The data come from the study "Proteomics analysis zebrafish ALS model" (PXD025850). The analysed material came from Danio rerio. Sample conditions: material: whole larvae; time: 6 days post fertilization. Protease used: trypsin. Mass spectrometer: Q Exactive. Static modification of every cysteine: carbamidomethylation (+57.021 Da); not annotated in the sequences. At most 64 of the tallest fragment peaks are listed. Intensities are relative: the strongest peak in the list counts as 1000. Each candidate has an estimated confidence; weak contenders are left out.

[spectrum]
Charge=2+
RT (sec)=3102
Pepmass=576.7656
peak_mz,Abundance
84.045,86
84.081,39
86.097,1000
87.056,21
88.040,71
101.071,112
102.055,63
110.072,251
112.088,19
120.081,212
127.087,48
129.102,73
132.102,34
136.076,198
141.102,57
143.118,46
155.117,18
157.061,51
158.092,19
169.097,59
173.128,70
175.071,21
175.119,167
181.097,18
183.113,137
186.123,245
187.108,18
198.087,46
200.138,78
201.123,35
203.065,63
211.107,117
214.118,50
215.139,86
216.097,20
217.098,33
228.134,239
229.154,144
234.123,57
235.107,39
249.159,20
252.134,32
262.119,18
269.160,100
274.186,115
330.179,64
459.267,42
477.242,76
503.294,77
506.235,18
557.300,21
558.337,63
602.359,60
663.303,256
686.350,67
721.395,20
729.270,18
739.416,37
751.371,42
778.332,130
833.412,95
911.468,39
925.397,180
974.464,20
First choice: LNFDGETNSR [high, 99%]
Chemical formula: C47H73N15O19
Calculated monoisotopic mass: 1151.5207 Da
Intensity explained: 50%
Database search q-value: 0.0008
Precursor neutral mass: 1151.517 Da
Residues whose order the peaks leave open: L1-N2, G5-E6, T7-S9
Fragment matches: 84.045 = imm E-18 | 86.097 = imm L/I | 87.056 = imm N | 88.040 = imm D | 102.055 = imm E | 112.088 = imm R-17 | 120.081 = imm F | 158.092 = y1-17 | 175.119 = y1 | 198.087 = int(TN-18) | 200.138 = a2 | 211.107 = b2-17 | 216.097 = int(TN) | 228.134 = b2 | 234.123 = int(NF-28) | 262.119 = int(NF) | 477.242 = y4 | 663.303 = y6 | 778.332 = y7 | 925.397 = y8